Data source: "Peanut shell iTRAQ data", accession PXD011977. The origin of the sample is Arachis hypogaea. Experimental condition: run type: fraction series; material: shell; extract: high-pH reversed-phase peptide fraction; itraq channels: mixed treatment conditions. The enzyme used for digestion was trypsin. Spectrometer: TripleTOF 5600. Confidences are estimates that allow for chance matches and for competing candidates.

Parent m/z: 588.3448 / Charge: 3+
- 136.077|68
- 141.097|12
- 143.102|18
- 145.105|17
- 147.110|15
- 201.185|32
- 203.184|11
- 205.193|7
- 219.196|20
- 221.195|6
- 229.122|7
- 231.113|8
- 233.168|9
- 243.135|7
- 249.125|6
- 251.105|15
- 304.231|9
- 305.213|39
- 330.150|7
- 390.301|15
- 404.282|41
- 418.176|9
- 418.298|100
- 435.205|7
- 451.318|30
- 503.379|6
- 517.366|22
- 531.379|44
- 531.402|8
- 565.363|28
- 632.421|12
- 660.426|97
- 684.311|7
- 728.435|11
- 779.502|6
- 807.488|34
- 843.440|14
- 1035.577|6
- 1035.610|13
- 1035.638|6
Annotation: y1 +K[iTRAQ8plex] 451.318, y2 +N 565.363, y3 +Y 728.435, y4 +D 843.440, b1 +[iTRAQ8plex]-I 418.298, b2 +L 531.379, b3 +E 660.426, b4 +F 807.488, b6 +LD 1035.610, a1 390.301, a2 503.379, a3 632.421, a4 779.502, internal-LE 243.135, imm. Y 136.077, whole tag 305.213
Leading candidate: [iTRAQ8plex]-ILEFLDYNK[iTRAQ8plex] - 99%
Mods: an iTRAQ 8-plex tag on the N-terminus and an iTRAQ 8-plex tag on K9
Cleavages seen: 8 of 8
Taxon: Arachis hypogaea